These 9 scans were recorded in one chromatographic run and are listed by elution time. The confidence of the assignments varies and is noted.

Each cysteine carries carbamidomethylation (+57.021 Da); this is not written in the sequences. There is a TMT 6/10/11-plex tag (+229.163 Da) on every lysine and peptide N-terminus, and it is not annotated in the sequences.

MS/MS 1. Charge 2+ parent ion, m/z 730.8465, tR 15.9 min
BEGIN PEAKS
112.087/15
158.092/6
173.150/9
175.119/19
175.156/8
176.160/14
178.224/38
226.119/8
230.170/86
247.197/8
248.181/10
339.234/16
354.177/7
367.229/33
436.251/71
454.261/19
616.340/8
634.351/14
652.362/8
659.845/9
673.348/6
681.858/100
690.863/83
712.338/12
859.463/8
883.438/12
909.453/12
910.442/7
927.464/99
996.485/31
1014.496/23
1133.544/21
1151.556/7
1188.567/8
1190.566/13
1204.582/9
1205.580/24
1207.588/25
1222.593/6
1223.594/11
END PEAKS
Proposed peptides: {"HS(+79.97)PTPQQSNR": "95%"}
Mass error: +0.9 ppm
Explained intensity: 59%
Measured neutral mass: 1459.678 Da
Matched peaks: immonium R-NH3 at 112.087 | y1-NH3 at 158.092 | y1 at 175.119 | PQ internal at 226.119 | intact tag at 230.170 | a1 at 339.234 | PQQ internal at 354.177 | b1 at 367.229 | b2-H3PO4 at 436.251 | b4-H3PO4 at 634.351 | precursor-H3PO4(2+) at 681.858 | y6-NH3 at 712.338 | b6-H3PO4 at 859.463 | y8-H2O at 909.453 | y8-NH3 at 910.442 | y8 at 927.464 | y9-H3PO4 at 996.485

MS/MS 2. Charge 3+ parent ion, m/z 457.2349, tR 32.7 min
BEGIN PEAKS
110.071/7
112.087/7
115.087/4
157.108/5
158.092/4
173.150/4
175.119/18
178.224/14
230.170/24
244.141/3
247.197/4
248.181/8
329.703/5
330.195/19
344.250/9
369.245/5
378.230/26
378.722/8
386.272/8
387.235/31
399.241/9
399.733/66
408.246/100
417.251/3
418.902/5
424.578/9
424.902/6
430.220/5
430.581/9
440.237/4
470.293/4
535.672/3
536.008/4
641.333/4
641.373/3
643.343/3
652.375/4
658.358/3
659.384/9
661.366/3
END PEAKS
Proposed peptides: {"RTY(+79.97)SLHQR": "65%", "RTYS(+79.97)LHQR": "20%"}
Measured neutral mass: 1368.683 Da
Matched peaks under the best match: immonium H at 110.071 | immonium R-NH3 at 112.087 | y1-H2O at 157.108 | y1-NH3 at 158.092 | y1 at 175.119 | intact tag at 230.170 | b1 at 386.272 | precursor-H3PO4(3+) at 424.578 | y3 at 440.237 | b2-NH3 at 470.293

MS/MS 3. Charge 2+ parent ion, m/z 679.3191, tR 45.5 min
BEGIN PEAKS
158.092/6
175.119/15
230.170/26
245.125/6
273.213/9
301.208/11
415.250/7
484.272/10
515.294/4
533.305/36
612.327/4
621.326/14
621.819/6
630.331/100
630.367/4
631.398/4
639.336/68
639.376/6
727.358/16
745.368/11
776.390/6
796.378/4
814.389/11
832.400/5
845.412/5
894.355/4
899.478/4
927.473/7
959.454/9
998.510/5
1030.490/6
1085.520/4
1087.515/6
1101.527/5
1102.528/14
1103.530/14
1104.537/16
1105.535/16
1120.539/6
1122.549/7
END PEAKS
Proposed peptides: {"ANS(+79.97)QDSLASR": "99%"}
Mass error: -0.1 ppm
Explained intensity: 57%
Measured neutral mass: 1356.624 Da
Matched peaks: y1-NH3 at 158.092 | y1 at 175.119 | intact tag at 230.170 | y2-NH3 at 245.125 | a1 at 273.213 | b1 at 301.208 | b2 at 415.250 | b3-H3PO4 at 484.272 | y5-H2O at 515.294 | y5 at 533.305 | b4-H3PO4 at 612.327 | precursor-H3PO4(2+) at 630.331 | b5-H3PO4 at 727.358 | y7 at 776.390 | b6-H3PO4 at 814.389 | y8-H3PO4 at 845.412 | b6-H2O at 894.355 | b7-H3PO4 at 927.473 | y9-H3PO4 at 959.454 | b8-H3PO4 at 998.510

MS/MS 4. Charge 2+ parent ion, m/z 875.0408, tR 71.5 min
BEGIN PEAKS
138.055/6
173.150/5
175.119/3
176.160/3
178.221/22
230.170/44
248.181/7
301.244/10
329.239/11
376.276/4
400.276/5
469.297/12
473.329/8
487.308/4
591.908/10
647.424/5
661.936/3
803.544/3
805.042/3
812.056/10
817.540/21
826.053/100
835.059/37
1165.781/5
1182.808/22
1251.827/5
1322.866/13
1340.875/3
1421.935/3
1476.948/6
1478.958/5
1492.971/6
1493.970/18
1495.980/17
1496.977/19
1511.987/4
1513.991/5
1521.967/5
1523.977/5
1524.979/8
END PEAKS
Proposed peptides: {"VAS(+79.97)PVKRPK": "99%"}
Mass error: -0.7 ppm
Explained intensity: 52%
Measured neutral mass: 1748.067 Da
Matched peaks: intact tag at 230.170 | a1 at 301.244 | b1 at 329.239 | y1 at 376.276 | b2 at 400.276 | b3-H3PO4 at 469.297 | y2 at 473.329 | y6(2+) at 591.908 | y8-H3PO4(2+) at 661.936 | precursor-H3PO4(2+) at 826.053 | y6-NH3 at 1165.781 | y6 at 1182.808 | y7-H3PO4 at 1251.827 | y8-H3PO4 at 1322.866

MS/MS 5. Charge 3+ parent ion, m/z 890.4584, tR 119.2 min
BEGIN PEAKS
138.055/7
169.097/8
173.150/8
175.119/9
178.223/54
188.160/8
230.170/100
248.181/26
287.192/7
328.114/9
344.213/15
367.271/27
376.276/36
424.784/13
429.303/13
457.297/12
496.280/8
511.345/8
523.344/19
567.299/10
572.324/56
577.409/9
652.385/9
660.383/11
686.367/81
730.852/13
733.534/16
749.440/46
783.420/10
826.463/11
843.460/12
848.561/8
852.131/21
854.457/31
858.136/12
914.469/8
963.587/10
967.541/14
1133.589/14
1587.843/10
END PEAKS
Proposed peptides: {"GGIDNPAITS(+79.97)DQEVDDKK": "70%", "GGIDNPAIT(+79.97)SDQEVDDKK": "30%"}
Measured neutral mass: 2668.353 Da
Matched peaks under the best match: PA internal at 169.097 | intact tag at 230.170 | b1 at 287.192 | b2 at 344.213 | y2(2+) at 367.271 | y1 at 376.276 | y3(2+) at 424.784 | a3 at 429.303 | b3 at 457.297 | b4 at 572.324 | y7(2+) at 660.383 | b5 at 686.367 | y2 at 733.534 | b6 at 783.420 | a7 at 826.463 | y3 at 848.561 | b7 at 854.457 | y4 at 963.587 | b8 at 967.541

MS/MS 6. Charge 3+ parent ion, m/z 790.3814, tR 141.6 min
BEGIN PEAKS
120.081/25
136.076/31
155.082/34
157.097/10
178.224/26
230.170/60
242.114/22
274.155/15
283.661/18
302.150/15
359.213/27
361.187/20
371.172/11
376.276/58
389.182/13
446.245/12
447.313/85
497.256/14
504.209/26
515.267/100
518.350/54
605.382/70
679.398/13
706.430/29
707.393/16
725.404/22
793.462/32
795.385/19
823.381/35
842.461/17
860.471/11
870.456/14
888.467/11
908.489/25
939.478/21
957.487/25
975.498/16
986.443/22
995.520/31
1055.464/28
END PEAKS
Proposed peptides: {"ESS(+79.97)PLYSPGFSDSTSAAK": "98%"}
Mass error: -0.7 ppm
Explained intensity: 80%
Measured neutral mass: 2368.122 Da
Matched peaks: immonium F at 120.081 | immonium Y at 136.076 | PG internal at 155.082 | intact tag at 230.170 | SPG internal at 242.114 | PGF internal at 302.150 | b1 at 359.213 | y1 at 376.276 | SPGF internal at 389.182 | b2 at 446.245 | y2 at 447.313 | PGFSD internal at 504.209 | b3-H3PO4 at 515.267 | y3 at 518.350 | y4 at 605.382 | y5 at 706.430 | b5-H3PO4 at 725.404 | y6 at 793.462 | a5 at 795.385 | b5 at 823.381 | b6-H3PO4 at 888.467 | y7 at 908.489 | b7-H3PO4 at 975.498 | b6 at 986.443 | y8 at 995.520 | b7-H2O at 1055.464

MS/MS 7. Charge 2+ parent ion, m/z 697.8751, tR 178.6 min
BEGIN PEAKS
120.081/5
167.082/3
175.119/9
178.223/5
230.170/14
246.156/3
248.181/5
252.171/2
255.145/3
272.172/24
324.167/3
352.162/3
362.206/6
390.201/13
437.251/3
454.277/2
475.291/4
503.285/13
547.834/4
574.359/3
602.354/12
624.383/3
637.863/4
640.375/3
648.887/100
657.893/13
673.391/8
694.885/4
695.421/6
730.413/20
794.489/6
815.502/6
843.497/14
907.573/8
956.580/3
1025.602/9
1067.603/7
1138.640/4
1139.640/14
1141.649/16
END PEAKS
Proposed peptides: {"CLVAGLLS(+79.97)PR": "99%"}
Mass error: +0.1 ppm
Explained intensity: 75%
Measured neutral mass: 1393.736 Da
Matched peaks: y1 at 175.119 | intact tag at 230.170 | y2-NH3 at 255.145 | y2 at 272.172 | y5-H2O(2+) at 324.167 | a1 at 362.206 | b1 at 390.201 | y4-H3PO4 at 454.277 | a2 at 475.291 | b2 at 503.285 | a3 at 574.359 | b3 at 602.354 | y6-H3PO4 at 624.383 | precursor-H3PO4(2+) at 648.887 | b4 at 673.391 | y7-H3PO4 at 695.421 | b5 at 730.413 | y8-H3PO4 at 794.489 | a6 at 815.502 | b6 at 843.497 | y9-H3PO4 at 907.573 | b7 at 956.580 | b8-H3PO4 at 1025.602

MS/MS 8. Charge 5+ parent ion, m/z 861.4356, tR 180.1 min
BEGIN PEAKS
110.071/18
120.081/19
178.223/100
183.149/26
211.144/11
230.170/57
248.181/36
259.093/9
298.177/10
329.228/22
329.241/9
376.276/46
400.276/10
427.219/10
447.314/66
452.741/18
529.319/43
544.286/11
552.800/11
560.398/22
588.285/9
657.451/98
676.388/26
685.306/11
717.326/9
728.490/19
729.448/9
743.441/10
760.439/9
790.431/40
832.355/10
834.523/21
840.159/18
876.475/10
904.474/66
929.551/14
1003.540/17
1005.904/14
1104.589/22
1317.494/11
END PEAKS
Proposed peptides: {"VAEFNNVTPLSEEEVTSVKDM(+15.99)S(+79.97)PSAETEAPLAK": "35%", "VAEFNNVTPLSEEEVTSVKDM(+15.99)SPSAET(+79.97)EAPLAK": "20%", "VAEFNNVTPLSEEEVTSVKDM(+15.99)SPS(+79.97)AETEAPLAK": "10%", "VAEFNNVTPLS(+79.97)EEEVTSVKDM(+15.99)SPSAETEAPLAK": "10%"}
Measured neutral mass: 4302.142 Da
Matched peaks under the best match: immonium F at 120.081 | PL-CO internal at 183.149 | PL internal at 211.144 | intact tag at 230.170 | EE internal at 259.093 | VTP internal at 298.177 | y4(2+) at 329.228 | b1 at 329.241 | y1 at 376.276 | b2 at 400.276 | PLSE internal at 427.219 | y2 at 447.314 | b3 at 529.319 | y3 at 560.398 | y4 at 657.451 | b4 at 676.388 | PLSEEE internal at 685.306 | y5 at 728.490 | b5 at 790.431 | a6 at 876.475 | b6 at 904.474 | b7 at 1003.540 | b8 at 1104.589

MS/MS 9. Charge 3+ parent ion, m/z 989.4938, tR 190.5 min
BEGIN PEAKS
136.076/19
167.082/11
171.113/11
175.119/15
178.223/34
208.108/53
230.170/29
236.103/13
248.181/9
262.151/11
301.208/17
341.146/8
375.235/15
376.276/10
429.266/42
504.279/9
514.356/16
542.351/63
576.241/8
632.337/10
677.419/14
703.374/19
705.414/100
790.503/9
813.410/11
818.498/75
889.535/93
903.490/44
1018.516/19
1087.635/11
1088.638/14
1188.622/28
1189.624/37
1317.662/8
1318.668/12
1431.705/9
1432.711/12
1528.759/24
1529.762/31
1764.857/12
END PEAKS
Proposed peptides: {"AQLYLAPTSS(+79.97)PPNEGLDSLAQELSR": "85%", "AQLYLAPTS(+79.97)SPPNEGLDSLAQELSR": "15%"}
Mass error: -1.4 ppm
Explained intensity: 85%
Measured neutral mass: 2965.460 Da
Matched peaks under the best match: immonium Y at 136.076 | GL internal at 171.113 | y1 at 175.119 | intact tag at 230.170 | y2 at 262.151 | b1 at 301.208 | PNE internal at 341.146 | y3 at 375.235 | b2 at 429.266 | y4 at 504.279 | a3 at 514.356 | b3 at 542.351 | y5 at 632.337 | a4 at 677.419 | y6 at 703.374 | b4 at 705.414 | a5 at 790.503 | y15(2+) at 813.410 | b5 at 818.498 | b6 at 889.535 | y8 at 903.490 | y9 at 1018.516 | b8 at 1087.635 | b8 M+1 at 1088.638 | y11 at 1188.622 | y11 M+1 at 1189.624 | y12 at 1317.662 | y12 M+1 at 1318.668 | y13 at 1431.705 | y13 M+1 at 1432.711 | y14 at 1528.759 | y14 M+1 at 1529.762

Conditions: Organism: Mus musculus. Phosphoproteomic comparison of IRE1 knockout mouse embryonic fibroblasts with knockout cells re-expressing HA-tagged IRE1, grown in 25 mM glucose medium. Biological replicates of both genotypes were TMT-labelled, pooled and analysed in a single multiplexed run after phosphopeptide enrichment. Sample details: strain: mouse embryonic fibroblasts; material: cells; medium: 25 mM glucose medium; extract: Fe-NTA phosphopeptide enrichment; mixed genotypes: IRE1 knockout and IRE1 knockout with IRE1-HA re-expression. Proteolysis was carried out with trypsin. The fragmentation method was HCD, and the measurements were made on Orbitrap Fusion Lumos.